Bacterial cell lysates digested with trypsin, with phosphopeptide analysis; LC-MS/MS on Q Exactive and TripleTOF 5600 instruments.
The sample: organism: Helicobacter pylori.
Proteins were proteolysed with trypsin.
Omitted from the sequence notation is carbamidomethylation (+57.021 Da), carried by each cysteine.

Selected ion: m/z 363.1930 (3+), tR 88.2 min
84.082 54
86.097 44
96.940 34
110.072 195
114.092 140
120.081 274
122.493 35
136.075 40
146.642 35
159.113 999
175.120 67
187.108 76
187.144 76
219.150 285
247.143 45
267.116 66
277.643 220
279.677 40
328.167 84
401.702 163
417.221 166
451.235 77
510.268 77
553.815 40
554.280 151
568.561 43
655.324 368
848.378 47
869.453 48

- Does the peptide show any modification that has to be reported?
  No.

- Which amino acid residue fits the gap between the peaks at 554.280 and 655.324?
  Spacing 101.044 -> threonine (T), residue mass 101.048.

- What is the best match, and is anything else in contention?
  SVVFTHNQR
Probability: 0.99

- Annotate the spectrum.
  Imm-H at 110.072, Imm-F at 120.081, a2 at 159.113, y1 at 175.120, b2 at 187.108, int VF-28 at 219.150, int VF at 247.143, y4^2+ at 277.643, y5^2+ at 328.167, y6^2+ at 401.702, y3 at 417.221, y7^2+ at 451.235, y4 at 554.280, y5 at 655.324

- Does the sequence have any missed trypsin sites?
  No.

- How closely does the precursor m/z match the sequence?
  Error in ppm: +0.1 (calculated m/z 363.1930).